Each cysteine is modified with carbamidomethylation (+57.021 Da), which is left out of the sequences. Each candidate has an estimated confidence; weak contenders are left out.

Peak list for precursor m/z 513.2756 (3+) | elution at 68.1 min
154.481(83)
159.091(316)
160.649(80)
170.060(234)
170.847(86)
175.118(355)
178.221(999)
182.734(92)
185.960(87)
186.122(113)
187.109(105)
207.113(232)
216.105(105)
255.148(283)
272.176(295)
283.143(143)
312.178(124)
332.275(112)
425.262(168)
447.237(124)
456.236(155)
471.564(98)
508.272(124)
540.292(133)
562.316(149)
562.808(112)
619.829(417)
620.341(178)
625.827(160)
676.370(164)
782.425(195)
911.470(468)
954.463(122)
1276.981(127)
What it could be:
* WLDVIEK(+114.04)DLHR | 0.99
Elemental formula: C69H108N20O20; Monoisotopic mass: 1536.8049 Da; Matched intensity: 45%; Bond coverage: 9 of 10; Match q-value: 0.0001; Protein match: TBC1 domain family member 10B (TBC1D10B, Q4KMP7); Species: Homo sapiens; Precursor neutral mass: 1536.805 Da
What each peak is: 175.12 -> y1, 312.18 -> y2, 425.26 -> y3, 540.29 -> y4, 782.43 -> y5, 911.47 -> y6, 456.24 -> y6^2, 562.32 -> y8^2, 619.83 -> y9^2, 676.37 -> y10^2, 447.24 -> y6-18^2, 272.18 -> a2, 159.09 -> imm W

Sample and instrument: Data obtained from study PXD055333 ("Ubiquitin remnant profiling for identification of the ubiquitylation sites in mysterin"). The sample comes from Homo sapiens. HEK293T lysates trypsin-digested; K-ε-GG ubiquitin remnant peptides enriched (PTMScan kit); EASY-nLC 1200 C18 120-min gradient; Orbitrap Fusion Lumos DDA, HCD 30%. Conditions of this sample: strain: HEK293T; material: cells; extract: K-ε-GG ubiquitin remnant peptide enrichment. The digest was prepared with trypsin. Instrument: Orbitrap Fusion Lumos, HCD.